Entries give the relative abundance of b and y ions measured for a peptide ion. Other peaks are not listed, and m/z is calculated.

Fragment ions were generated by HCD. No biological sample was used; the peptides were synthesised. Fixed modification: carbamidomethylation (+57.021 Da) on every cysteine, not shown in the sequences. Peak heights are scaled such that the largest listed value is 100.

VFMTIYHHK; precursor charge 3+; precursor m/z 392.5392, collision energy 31
147.113 49 y1
247.144 18 b2
284.172 83 y2
349.193 12 y5^2
399.716 33 y6^2
421.231 52 y3
465.237 35 y7^2
515.252 25 b8^2
538.771 8 y8^2
584.294 75 y4
697.378 57 y5
798.426 100 y6
929.466 20 y7

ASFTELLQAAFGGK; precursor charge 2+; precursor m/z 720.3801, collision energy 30
261.156 28 y3
407.193 21 b4
408.224 42 y4
479.261 26 y5
550.298 50 y6
678.357 75 y7
791.441 100 y8
904.525 58 y9
1033.568 55 y10
1134.615 65 y11

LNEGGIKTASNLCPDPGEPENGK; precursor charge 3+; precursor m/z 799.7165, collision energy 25
204.134 2 y2
228.134 13 b2
318.177 3 y3
357.177 7 b3
414.198 29 b4
471.220 4 b5
471.712 2 y9^2
520.238 49 y10^2
543.283 16 b11^2
544.273 34 y5
584.304 5 b6
599.825 23 b12^2
600.253 21 y11^2
656.796 1 y12^2
673.315 1 y6
679.840 11 b13^2
712.399 2 b7
730.337 4 y7
785.880 3 b15^2
813.446 2 b8
827.389 71 y8
884.484 4 b9
907.423 2 y17^2
927.439 3 b18^2
942.416 6 y9
971.516 5 b10
1020.986 4 y20^2
1039.469 100 y10
1040.486 39 b20^2
1085.559 17 b11
1142.529 2 y22^2
1198.643 25 b12
1358.673 17 b13
1570.753 3 b15